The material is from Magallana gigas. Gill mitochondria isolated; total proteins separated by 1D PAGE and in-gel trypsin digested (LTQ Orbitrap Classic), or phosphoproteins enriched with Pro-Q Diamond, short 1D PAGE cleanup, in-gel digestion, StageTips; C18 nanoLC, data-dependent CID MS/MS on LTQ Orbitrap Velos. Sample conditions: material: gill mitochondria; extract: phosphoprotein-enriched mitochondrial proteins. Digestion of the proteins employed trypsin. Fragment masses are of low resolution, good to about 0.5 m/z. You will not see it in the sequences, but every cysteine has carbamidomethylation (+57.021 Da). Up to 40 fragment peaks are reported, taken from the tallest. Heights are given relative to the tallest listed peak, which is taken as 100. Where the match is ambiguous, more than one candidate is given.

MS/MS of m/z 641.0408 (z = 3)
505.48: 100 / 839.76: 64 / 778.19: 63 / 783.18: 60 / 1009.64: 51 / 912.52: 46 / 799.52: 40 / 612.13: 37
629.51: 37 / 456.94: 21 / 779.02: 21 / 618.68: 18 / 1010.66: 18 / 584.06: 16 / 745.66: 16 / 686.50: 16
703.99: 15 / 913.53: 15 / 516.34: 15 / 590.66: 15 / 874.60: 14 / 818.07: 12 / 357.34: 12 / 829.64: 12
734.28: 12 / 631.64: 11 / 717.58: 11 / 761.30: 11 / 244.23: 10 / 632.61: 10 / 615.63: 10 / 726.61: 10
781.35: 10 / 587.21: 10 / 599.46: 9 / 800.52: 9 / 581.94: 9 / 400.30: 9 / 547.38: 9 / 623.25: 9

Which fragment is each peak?
244.23 -> y2; 599.46 -> y5; 686.50 -> y6; 618.68 -> b12 2+; 726.61 -> b14 2+; 839.76 -> b16 2+; 717.58 -> b14-H2O 2+; 357.34 -> y3 or b3; 400.30 -> y7 2+ or b8 2+; 456.94 -> b9 2+ or y8 2+; 505.48 -> y9 2+ or b10 2+; 783.18 -> y15 2+ or b15 2+; 799.52 -> y7 or b8; 912.52 -> y8 or b9; 1009.64 -> y9 or b10

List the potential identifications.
{"IWGQTAAAIPILSEIIPK": "very high, 99%"}